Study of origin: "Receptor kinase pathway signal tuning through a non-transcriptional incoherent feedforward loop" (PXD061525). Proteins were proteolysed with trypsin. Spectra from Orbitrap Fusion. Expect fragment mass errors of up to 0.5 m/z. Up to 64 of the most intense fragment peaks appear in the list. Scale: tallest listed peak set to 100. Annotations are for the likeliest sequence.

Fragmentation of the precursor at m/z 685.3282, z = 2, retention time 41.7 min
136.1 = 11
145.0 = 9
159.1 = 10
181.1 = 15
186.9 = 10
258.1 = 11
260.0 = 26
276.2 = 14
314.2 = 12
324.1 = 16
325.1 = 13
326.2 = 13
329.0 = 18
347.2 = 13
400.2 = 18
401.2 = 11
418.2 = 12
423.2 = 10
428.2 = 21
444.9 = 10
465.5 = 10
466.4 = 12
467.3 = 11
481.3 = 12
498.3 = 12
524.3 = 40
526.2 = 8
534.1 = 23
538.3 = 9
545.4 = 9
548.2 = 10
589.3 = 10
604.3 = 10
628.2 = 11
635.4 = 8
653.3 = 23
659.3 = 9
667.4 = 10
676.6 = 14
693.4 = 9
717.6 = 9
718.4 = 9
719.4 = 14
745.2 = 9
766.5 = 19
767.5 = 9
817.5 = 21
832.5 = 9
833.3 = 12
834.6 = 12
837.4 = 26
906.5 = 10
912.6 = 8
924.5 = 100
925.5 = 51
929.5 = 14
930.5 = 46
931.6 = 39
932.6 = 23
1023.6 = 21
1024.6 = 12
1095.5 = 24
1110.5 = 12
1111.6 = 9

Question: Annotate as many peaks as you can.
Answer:
| m/z | ion |
|---|---|
| 276.2 | y2 |
| 423.2 | y3 |
| 524.3 | y4 |
| 653.3 | y5 |
| 766.5 | y6 |
| 837.4 | y7 |
| 924.5 | y8 |
| 1023.6 | y9 |
| 1110.5 | y10 |
| 145.0 | b2 |
| 260.0 | b3 |
| 347.2 | b4 |
| 604.3 | b7 |
| 635.4 | y5-H2O |
| 906.5 | y8-H2O |
| 428.2 | b5-H2O |
| 929.5 | b10-H2O |
| 418.2 | a5 |
| 676.6 | parent-H2O++ |
| 767.5 | y6 isotope |
| 925.5 | y8 isotope |
| 1024.6 | y9 isotope |
| 1111.6 | y10 isotope |

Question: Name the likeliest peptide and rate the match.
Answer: SGDSVSALETFEK
Chance of being right: 0.99
Alternative assignments: none

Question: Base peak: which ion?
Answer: m/z 924.5 corresponds to y8, i.e. the last 8 residues (SALETFEK), charge 1+.

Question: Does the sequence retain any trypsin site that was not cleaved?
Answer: None were missed.

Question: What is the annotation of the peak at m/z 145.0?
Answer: The peak at m/z 145.0 belongs to b2, i.e. the first 2 residues (SG), charge 1+.